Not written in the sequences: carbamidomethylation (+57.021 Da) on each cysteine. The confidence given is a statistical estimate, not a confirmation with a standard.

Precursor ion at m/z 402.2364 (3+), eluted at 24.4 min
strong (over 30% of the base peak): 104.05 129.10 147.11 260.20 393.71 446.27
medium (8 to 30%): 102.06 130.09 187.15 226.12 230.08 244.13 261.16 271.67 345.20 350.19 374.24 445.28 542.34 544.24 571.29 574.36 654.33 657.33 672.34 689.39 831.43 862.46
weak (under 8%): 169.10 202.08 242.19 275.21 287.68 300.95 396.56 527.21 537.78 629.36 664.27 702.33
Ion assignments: 147.11 y1 | 275.21 y2 | 862.46 y7 | 130.09 y1-17 | 629.36 y5-17 | 396.56 parent-17(3+)
ID: KTITDEEIKK [90%]
Modifications: none
Elemental formula: C52H93N13O19
Monoisotopic mass: 1203.6711 Da
Share of listed intensity explained: 14%
Bonds covered: 3 of 9
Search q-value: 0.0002
Protein match: ABC transporter ATP-binding protein (RAK27_10390, A0AAW9K749)
Protein positions: 108-117
Precursor neutral mass: 1203.687 Da
Order taken from the database: K1-I3, T4-I8

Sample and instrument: Recorded for this sample: material: bacterial cells; medium: meat simulation medium; time: exponential growth phase. Enzyme: trypsin. Fragment spectra were generated by HCD and measured on Q Exactive HF-X.